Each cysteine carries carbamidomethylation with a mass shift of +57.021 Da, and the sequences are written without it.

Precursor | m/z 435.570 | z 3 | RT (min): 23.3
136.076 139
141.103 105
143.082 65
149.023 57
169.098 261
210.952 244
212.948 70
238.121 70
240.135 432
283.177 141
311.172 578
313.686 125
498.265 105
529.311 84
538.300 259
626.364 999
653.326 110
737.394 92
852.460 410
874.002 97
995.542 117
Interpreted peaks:
y4: 529.31
y5: 626.36
y5++: 313.69
y7: 852.46
b2: 143.08
b3: 240.14
b4: 311.17
y6-H2O: 737.39
a4: 283.18
internal AP-CO: 141.10
internal AP: 169.10
Possible peptides:
* AAPAAAPEPERPK (confidence 99%)
Share of listed intensity explained: 72%
Protein match: Myosin light chain 3 (Myl3, P09542)
Protein's organism: Mus musculus
Measured neutral mass: 1303.688 Da
Termini: one end was not made by the enzyme
Order not shown by the fragments: P7-E8, E10-K13

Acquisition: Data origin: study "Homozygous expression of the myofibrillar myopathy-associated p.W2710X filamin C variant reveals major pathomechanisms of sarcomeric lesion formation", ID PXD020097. Sample source (organism): Mus musculus. Sample details: material: soleus muscle fiber sarcoplasm, laser-microdissected; extract: tryptic digest. Cleavage enzyme: trypsin. Instrument = Q Exactive.